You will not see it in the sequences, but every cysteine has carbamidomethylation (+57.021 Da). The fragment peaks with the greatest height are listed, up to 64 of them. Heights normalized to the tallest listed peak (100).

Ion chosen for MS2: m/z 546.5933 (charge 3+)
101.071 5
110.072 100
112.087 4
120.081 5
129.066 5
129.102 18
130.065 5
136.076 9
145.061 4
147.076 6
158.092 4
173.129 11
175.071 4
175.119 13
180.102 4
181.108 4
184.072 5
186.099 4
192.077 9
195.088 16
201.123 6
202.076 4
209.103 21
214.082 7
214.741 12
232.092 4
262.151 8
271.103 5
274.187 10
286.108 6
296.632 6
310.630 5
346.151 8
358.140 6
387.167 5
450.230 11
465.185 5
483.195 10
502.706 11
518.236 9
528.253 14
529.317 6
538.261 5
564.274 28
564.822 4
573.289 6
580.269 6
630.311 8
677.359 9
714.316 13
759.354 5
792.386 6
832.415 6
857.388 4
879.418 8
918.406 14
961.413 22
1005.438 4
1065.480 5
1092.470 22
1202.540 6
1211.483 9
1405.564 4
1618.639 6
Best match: AHINHGESDINSTSR (prob. 99%)
Mods: none
Formula: C65H104N24O26
Monoisotopic mass: 1636.7554 Da
Error: +1.7 ppm
Intensity explained: 46%
Bonds covered: 11 of 14
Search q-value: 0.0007
Precursor neutral mass: 1636.758 Da
Residues the ladder does not order: A1-H2, I3-N4, S12-T13
Fragment ions: y1 at 175.12 | y2 at 262.15 | y4 at 450.23 | y5 at 564.27 | y6 at 677.36 | y7 at 792.39 | y8 at 879.42 | y10 at 1065.48 | y11 at 1202.54 | b2 at 209.10 | b5 at 573.29 | b6 at 630.31 | b7 at 759.35 | b9 at 961.41 | y1-NH3 at 158.09 | a2 at 181.11 | int. HG at 195.09 | imm(H) at 110.07 | imm(R-NH3) at 112.09

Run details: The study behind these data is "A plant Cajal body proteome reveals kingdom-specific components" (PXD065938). The origin of the sample is Nicotiana benthamiana. Experimental condition: material: leaf; extract: streptavidin-enriched biotinylated proteins; treatment: biotin labelling; method: Q Exactive HF, top7; pooled peak list. Digestion: trypsin. These are deconvoluted peaks, so an ion of higher charge, the precursor included, can appear at its 1+ m/z.